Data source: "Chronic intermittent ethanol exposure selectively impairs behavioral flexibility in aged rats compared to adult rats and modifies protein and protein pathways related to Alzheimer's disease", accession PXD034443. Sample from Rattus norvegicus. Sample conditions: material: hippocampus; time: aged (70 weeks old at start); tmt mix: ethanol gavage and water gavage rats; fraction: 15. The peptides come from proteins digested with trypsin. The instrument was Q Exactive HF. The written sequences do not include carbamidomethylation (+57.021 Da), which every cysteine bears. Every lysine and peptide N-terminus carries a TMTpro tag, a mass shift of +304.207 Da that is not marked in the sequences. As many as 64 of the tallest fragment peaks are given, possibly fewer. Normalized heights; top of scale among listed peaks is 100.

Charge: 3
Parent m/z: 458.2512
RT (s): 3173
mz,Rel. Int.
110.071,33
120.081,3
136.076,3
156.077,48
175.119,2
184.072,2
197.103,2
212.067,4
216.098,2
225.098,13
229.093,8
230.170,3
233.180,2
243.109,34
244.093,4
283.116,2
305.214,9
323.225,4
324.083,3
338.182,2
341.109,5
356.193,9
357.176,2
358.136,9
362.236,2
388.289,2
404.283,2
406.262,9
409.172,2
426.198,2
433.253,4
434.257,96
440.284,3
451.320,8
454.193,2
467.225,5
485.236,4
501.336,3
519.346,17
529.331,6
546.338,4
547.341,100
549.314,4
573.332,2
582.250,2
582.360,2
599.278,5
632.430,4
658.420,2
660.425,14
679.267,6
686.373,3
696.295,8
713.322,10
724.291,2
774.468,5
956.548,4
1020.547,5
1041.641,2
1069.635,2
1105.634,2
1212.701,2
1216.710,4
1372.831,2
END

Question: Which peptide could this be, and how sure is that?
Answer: ELINNELSH (confidence 0.99)

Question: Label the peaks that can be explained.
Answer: 547.341 b2, 434.257 b1, 156.077 y1, 243.109 y2, 110.071 H immonium, 519.346 a2, 660.425 b3, 225.098 y2-H2O, 713.322 y6, 406.262 a1, 358.136 int(NNE), 356.193 y3, 305.214 whole tag, 696.295 y6-NH3, 229.093 int(NN), 529.331 b2-H2O, 467.225 y4-H2O, 774.468 b4, 599.278 y5, 485.236 y4, 244.093 int(NE), 632.430 a3, 582.250 y5-NH3, 216.098 int(NE-CO), 338.182 y3-H2O, 357.176 int(NEL)

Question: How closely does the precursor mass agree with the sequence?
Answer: The theoretical value, m/z 458.2512, yields a relative error of -0.1 ppm.

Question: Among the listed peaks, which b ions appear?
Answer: b1, b2, b3 and b4.

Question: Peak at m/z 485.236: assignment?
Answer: At m/z 485.236: y4, corresponding to the last 4 residues (ELSH), charge 1+.